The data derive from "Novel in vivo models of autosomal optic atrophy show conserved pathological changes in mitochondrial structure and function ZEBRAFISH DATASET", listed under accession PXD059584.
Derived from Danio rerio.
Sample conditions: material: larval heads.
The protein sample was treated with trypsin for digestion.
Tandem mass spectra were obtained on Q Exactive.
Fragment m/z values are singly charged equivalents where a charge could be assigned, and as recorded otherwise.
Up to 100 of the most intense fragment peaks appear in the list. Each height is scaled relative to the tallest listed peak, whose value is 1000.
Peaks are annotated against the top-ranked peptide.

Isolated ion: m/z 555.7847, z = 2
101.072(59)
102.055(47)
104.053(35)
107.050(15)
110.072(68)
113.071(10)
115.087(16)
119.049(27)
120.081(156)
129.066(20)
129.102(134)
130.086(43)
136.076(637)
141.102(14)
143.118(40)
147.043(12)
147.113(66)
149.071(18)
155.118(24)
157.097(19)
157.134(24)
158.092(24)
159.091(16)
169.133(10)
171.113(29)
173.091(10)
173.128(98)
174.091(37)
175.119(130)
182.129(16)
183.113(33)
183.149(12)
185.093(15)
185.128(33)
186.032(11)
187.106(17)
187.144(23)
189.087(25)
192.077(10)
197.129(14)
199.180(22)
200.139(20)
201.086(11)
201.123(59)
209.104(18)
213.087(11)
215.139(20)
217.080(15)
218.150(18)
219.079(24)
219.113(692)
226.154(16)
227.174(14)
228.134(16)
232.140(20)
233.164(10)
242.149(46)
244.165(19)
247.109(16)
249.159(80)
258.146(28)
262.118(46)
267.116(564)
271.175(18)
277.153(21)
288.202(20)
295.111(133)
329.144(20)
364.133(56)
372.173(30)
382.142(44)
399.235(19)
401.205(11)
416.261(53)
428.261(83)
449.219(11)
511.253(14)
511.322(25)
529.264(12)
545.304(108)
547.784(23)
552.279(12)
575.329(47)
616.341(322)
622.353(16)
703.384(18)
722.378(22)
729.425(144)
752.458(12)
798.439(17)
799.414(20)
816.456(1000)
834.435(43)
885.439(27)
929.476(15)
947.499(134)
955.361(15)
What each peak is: imm Q (101.072); imm E (102.055); imm M (104.053); imm Y (136.076); int. LA-CO (157.134); y1-NH3 (158.092); int. AE-CO (173.091); int. SL-CO (173.128); y1 (175.119); int. SL-H2O (183.113); int. LA (185.128); int. AE (201.086); int. SL (201.123); int. MS (219.079); int. QL (242.149); a2 (267.116); y2-NH3 (271.175); y2 (288.202); b2 (295.111); int. AEQ (329.144); b3-H2O (364.133); b3 (382.142); y3-NH3 (399.235); int. SLAE (401.205); y3 (416.261); y4 (545.304); y5 (616.341); y6 (729.425); y7-H2O (798.439); y7 (816.456); y8 (947.499)
Call: YMSLAEQLR
Certainty: near certain
Chemical formula: C48H79N13O15S
Calculated mass: 1109.5539 Da
Cleavages seen: 8 of 8
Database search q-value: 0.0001
Species: Danio rerio
Precursor neutral mass: 1109.555 Da